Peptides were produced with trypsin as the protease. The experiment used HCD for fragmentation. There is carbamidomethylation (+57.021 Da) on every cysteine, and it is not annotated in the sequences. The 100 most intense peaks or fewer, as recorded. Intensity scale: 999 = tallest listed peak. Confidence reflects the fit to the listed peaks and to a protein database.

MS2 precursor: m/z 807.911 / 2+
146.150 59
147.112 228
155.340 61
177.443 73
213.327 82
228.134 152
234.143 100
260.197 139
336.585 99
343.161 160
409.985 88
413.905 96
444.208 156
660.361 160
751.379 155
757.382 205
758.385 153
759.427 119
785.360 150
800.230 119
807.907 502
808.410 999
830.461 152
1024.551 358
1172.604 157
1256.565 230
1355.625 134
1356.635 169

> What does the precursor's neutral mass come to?
1613.807 Da, obtained as 2 × (m/z − 1.00728).

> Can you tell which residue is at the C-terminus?
The residue is lysine (K).

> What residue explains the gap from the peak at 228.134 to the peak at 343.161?
Spacing 115.027 -> aspartate (D), residue mass 115.027.

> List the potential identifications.
INDTFGHAVGDEVIK
Reliability: 99%

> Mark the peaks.
147.112 (y1), 228.134 (b2), 260.197 (y2), 343.161 (b3), 444.208 (b4), 660.361 (y6), 751.379 (y14++), 759.427 (y7), 785.360 (b7), 807.907 (precursor++), 830.461 (y8), 1024.551 (y10), 1256.565 (b12), 1355.625 (b13), 1356.635 (b13 isotope)

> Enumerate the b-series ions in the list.
b2, b3, b4, b7, b12 and b13.

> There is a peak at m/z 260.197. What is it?
The ion y2 gives the peak at m/z 260.197; it corresponds to the last 2 residues (IK), charge 1+.